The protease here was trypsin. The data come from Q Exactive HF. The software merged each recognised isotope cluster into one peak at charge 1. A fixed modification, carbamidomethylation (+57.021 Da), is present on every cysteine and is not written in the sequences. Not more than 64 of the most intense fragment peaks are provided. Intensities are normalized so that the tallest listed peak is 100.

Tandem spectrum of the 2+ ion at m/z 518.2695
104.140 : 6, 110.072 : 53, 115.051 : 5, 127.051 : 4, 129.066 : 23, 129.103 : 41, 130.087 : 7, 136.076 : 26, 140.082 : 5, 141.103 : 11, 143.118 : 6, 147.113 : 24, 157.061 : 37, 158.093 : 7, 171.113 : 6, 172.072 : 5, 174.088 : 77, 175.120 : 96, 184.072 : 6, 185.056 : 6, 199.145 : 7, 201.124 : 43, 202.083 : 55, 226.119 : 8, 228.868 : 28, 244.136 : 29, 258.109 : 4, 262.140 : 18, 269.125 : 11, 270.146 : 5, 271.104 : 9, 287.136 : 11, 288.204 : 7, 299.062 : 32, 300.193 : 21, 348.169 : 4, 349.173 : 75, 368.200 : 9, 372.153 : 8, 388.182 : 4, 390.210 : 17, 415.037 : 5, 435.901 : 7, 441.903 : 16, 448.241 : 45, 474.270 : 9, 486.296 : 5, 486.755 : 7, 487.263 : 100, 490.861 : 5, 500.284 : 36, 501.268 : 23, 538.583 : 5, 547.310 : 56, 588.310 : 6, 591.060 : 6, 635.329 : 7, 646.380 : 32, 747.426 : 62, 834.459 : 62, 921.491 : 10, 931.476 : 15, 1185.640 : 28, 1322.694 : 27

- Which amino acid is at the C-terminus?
  Lysine, written K.

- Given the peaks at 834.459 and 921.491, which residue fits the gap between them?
  Between the peaks lies a gap of 87.032, matching serine (S), for which the residue mass is 87.032.

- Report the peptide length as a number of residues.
  10 residues in total.

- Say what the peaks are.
  147.11 y1 +K
262.14 y2 +D
349.17 y3 +S
448.24 y4 +V
547.31 y5 +V
646.38 y6 +V
747.43 y7 +T
834.46 y8 +S
921.49 y9 +S
202.08 b2 +NS
129.10 y1-H2O
130.09 y1-NH3
184.07 b2-H2O
185.06 b2-NH3
271.10 b3-H2O
372.15 b4-H2O
174.09 a2
300.19 internal TVV

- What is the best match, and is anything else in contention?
  NSSTVVVSDK (99%)

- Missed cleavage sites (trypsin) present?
  Missed cleavages: none.

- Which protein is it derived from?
  Serine/threonine-protein phosphatase 1 regulatory subunit 10 (Ppp1r10, Q80W00), residues 226 to 235.

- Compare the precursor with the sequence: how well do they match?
  Taking 518.2695 as the calculated m/z, the error equals 0.0 ppm.